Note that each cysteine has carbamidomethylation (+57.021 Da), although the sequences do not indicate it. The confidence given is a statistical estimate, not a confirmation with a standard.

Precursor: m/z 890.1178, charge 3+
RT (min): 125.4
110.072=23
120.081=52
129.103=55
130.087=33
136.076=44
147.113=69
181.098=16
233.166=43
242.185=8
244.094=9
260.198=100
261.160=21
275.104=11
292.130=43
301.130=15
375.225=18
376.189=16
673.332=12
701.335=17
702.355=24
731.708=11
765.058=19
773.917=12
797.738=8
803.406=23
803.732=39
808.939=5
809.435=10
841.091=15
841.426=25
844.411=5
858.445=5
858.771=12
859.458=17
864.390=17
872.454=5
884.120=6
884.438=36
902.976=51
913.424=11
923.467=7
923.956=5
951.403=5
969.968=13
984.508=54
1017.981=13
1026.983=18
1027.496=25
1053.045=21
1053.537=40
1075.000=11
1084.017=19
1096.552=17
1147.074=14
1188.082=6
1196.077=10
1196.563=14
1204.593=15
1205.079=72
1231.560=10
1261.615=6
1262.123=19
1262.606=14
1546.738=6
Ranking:
* FLDTSHYSTAGSSSVREINLQDIK (prob. 99%)
Matched intensity: 72%; Bonds covered: 15 of 23; Protein match: Exocyst complex component 4 (EXOC4, Q96A65); Protein's organism: Homo sapiens; Observed mass: 2667.332 Da; Order not shown by the fragments: A10-E17, L20-Q21
Matched peaks: 147.113 is y1 +K | 260.198 is y2 +I | 375.225 is y3 +D | 808.939 is y15 2+ | 859.458 is y16 2+ +T | 902.976 is y17 2+ +S | 984.508 is y18 2+ +Y | 1053.045 is y19 2+ +H | 1096.552 is y20 2+ +S | 1147.074 is y21 2+ +T | 765.058 is y21 3+ | 1204.593 is y22 2+ +D | 841.091 is y23 3+ +L | 261.160 is b2 +FL | 376.189 is b3 +D | 701.335 is b6 +TSH | 864.390 is b7 +Y | 913.424 is b17 2+ | 969.968 is b18 2+ +I | 1026.983 is b19 2+ +N | 1205.079 is b22 2+ +LQD | 1261.615 is b23 2+ +I | 129.103 is y1-H2O | 130.087 is y1-NH3 | 242.185 is y2-H2O | 1017.981 is b19-H2O 2+ | 1196.077 is b22-H2O 2+ | 1196.563 is b22-NH3 2+ | 233.166 is a2 | 673.332 is a6 | 884.120 is prec-H2O 3+ | 884.438 is prec-NH3 3+ | 244.094 is QD internal | 301.130 is HY internal | 110.072 is Imm-H | 120.081 is Imm-F | 136.076 is Imm-Y | 841.426 is y23 3+ iso1

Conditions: The sample was sourced from Homo sapiens. Recorded for this sample: method: Q Exactive, LC-MS/MS. Proteolysis was carried out with trypsin. Fragmentation method: HCD.